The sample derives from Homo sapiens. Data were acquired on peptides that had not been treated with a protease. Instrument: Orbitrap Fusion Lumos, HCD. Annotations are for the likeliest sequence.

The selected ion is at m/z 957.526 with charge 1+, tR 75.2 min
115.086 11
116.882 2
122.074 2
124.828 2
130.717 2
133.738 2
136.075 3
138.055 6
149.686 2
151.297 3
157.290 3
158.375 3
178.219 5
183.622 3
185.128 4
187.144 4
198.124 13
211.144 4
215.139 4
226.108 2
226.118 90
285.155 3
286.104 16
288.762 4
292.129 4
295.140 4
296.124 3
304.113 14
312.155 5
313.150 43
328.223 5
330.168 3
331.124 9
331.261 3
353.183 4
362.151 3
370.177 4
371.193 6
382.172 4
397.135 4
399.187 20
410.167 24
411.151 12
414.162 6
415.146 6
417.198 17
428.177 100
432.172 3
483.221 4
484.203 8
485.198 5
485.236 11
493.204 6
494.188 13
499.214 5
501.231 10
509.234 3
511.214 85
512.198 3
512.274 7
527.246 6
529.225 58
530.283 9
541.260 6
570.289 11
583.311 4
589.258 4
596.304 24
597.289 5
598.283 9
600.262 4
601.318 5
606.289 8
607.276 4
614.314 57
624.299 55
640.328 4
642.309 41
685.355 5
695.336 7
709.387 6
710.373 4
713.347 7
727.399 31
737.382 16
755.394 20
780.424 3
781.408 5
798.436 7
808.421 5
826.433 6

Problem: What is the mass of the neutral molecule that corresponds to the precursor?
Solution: 956.519 Da; that is (m/z − 1.00728) times 1.

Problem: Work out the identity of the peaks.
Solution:
226.12,b2 +PQ
313.15,b3 +S
428.18,b4 +D
529.23,b5 +T
642.31,b6 +I
755.39,b7 +L
826.43,b8 +A
185.13,y2-H2O
410.17,b4-H2O
411.15,b4-NH3
511.21,b5-H2O
512.20,b5-NH3
624.30,b6-H2O
737.38,b7-H2O
808.42,b8-H2O
198.12,a2
285.16,a3
501.23,a5
614.31,a6
727.40,a7
798.44,a8
187.14,int. TI-CO
215.14,int. TI
286.10,int. SDT-H2O
304.11,int. SDT
312.16,int. DTI-H2O
328.22,int. TIL
330.17,int. DTI
331.12,int. QSD
417.20,int. SDTI
432.17,int. QSDT

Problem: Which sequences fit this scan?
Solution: PQSDTILAI (prob. 0.99)

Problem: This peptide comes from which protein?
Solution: Zinc finger protein 143 (ZNF143, P52747), residues 152 to 160.

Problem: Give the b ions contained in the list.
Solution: b2, b3, b4, b5, b6, b7 and b8.

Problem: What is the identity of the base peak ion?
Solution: The annotation at m/z 428.177 is b4, which stands for the first 4 residues (PQSD), charge 1+.